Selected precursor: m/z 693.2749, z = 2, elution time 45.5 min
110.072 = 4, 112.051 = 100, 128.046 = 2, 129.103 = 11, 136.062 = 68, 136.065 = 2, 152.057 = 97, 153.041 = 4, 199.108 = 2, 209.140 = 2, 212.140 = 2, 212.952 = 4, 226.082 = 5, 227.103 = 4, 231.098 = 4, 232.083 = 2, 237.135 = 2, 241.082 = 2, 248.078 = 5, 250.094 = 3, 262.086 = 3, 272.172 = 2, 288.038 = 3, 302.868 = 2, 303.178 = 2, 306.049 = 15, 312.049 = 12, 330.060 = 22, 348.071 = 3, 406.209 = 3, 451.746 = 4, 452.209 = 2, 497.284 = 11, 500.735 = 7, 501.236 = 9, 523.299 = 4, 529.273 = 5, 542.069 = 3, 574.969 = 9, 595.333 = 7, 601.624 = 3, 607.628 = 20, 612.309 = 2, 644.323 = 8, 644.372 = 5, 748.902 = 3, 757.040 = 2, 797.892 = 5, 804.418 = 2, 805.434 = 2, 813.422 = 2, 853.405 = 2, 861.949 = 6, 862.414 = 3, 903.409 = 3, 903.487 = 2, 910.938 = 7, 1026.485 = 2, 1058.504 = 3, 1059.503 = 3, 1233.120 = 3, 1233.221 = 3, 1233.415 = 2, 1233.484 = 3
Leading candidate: M[Oxidation]NEDGLT[Phospho]PEQR, highly likely, 90%
Modified residues: oxidation on M1 and phosphorylation on T7; Elemental formula: C51H85N16O25PS; Share of listed intensity explained: 3%; Bonds covered: 3 of 10; From protein: Visinin-like protein 1 (VSNL1, P62760); Position in protein: 140-150; Taxon: Homo sapiens; Neutral mass: 1384.535 Da; Order taken from the database: M1-N2, E3-T7, P8-E9, Q10-R11
Peak assignments:
303.178	y2
529.273	y4
262.086	b2
612.309	y5-H3PO4
1026.485	y9-H3PO4

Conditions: Derived from Homo sapiens. Cryostat sections lysed in SDS/DTT, alkylated, ethanol precipitated; lysines chemically acetylated with NAS-d3 for global/acetylome, or Fe(III)-IMAC phosphopeptide enrichment; tryptic digestion; nanoLC C18 on Q Exactive HF-X, top20 or top15 DDA. The sample: material: brain tissue, entorhinal cortex; clinical group: Alzheimer's disease (Braak stage III-IV); extract: Fe(III)-IMAC phosphopeptide enrichment. Protease for the digest: trypsin. Fragmentation method: HCD.